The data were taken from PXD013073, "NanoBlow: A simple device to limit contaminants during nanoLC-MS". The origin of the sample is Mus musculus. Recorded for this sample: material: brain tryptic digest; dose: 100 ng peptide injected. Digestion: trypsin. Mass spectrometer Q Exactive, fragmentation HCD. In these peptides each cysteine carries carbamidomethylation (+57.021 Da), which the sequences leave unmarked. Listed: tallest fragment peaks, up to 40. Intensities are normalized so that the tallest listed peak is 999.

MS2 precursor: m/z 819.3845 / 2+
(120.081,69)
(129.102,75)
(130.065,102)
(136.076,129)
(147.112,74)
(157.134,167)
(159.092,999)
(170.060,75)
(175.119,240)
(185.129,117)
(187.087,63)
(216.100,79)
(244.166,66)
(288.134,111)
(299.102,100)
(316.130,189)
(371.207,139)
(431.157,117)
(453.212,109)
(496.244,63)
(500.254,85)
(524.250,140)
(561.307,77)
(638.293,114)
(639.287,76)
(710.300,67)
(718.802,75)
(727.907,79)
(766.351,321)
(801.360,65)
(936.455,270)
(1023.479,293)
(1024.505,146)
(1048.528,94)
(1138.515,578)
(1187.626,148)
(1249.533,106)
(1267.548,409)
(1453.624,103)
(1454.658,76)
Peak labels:
y1	175.119
y3	453.212
y4	524.250
y5	638.293
y6	766.351
y8	936.455
y9	1023.479
y10	1138.515
y11	1267.548
y12	1453.624
b2	185.129
b3	371.207
b4	500.254
y11-18	1249.533
y12-17^2	718.802
a2	157.134
int(WE-28)	288.134
int(WE)	316.130
int(WED)	431.157
Y immonium	136.076
W immonium	159.092
Match: ALWEDSGIQNAYDR
Conf.: 99%
PTMs: none | Calculated monoisotopic mass: 1636.7481 Da | Precursor mass error: +3.8 ppm | Bond coverage: 10 of 13 | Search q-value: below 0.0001 | From protein: Guanine nucleotide-binding protein subunit alpha-13 (Gna13, P27601) | Organism: Mus musculus | Measured neutral mass: 1636.754 Da | Residues the ladder does not order: A1-L2, G7-I8, Y12-D13